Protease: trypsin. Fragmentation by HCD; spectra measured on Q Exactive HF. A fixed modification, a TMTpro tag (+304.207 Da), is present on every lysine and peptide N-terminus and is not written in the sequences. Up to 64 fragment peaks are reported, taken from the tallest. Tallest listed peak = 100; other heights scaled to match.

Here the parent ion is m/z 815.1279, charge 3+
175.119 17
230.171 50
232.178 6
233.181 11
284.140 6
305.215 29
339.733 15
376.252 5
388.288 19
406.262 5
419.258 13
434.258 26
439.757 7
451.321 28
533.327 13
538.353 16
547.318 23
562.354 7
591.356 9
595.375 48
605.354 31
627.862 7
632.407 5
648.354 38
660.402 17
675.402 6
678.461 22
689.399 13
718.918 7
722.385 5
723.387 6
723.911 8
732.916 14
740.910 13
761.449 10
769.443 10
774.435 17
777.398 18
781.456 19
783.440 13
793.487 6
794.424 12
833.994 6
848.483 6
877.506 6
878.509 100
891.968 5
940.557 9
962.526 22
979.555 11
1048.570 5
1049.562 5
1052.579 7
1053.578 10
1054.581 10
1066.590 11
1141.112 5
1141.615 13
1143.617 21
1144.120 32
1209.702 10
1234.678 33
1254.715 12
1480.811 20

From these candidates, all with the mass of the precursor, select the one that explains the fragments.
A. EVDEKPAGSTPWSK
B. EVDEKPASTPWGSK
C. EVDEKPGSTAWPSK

Candidate B: EVDEKPASTPWGSK. Count the b and y ions that match: 12 for A, 19 for B and 10 for C.

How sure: 0.99
Peak labels: 451.321 = y1; 538.353 = y2; 595.375 = y3; 781.456 = y4; 878.509 = y5; 439.757 = y5²⁺; 979.555 = y6; 1066.590 = y7; 1234.678 = y9; 833.994 = y10²⁺; 434.258 = b1; 533.327 = b2; 648.354 = b3; 777.398 = b4; 1209.702 = b5; 605.354 = b5²⁺; 689.399 = b7²⁺; 732.916 = b8²⁺; 783.440 = b9²⁺; 962.526 = y6-NH3; 1048.570 = y7-H2O; 1049.562 = y7-NH3; 723.911 = b8-H2O²⁺; 774.435 = b9-H2O²⁺; 406.262 = a1; 284.140 = PW internal; 562.354 = EK internal; 305.215 = whole tag